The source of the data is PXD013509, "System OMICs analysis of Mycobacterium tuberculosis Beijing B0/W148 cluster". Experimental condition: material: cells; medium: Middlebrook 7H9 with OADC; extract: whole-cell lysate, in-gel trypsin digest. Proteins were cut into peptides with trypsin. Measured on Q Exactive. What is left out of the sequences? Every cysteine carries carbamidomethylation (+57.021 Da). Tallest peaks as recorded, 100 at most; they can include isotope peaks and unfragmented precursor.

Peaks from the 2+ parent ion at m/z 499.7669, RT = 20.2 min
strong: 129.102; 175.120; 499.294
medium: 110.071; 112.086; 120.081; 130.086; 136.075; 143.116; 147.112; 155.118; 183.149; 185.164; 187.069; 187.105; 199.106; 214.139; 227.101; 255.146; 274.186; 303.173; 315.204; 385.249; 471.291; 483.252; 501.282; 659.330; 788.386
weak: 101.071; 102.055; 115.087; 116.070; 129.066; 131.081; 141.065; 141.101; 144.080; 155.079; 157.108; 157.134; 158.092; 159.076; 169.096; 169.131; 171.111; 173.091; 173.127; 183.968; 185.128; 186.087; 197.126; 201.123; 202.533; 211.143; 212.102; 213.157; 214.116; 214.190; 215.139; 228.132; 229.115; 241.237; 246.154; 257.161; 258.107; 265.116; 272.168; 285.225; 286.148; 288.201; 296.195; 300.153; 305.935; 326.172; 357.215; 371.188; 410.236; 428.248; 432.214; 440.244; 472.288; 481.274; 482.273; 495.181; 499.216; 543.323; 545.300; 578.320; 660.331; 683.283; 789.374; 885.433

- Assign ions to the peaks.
  101.07 is immonium Q | 102.06 is immonium E | 112.09 is immonium R-NH3 | 157.11 is y1-H2O | 158.09 is y1-NH3 | 175.12 is y1 | 183.15 is a2 | 211.14 is b2 | 286.15 is y2-NH3 | 303.17 is y2 | 432.21 is y3 | 545.30 is y4 | 659.33 is y5 | 660.33 is y5 iso1 | 788.39 is y6 | 885.43 is y7

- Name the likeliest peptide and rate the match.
  LPENLEQR (99%)

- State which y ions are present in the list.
  y1, y2, y3, y4, y5, y6 and y7.

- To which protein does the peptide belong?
  Uncharacterized protein (CAB90_02867, A0A2I7W9X1), residues 2 to 9; the same sequence is also encoded elsewhere (other genes: 1).

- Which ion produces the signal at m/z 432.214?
  m/z 432.214 is identified as y3, representing the last 3 residues (EQR), charge 1+.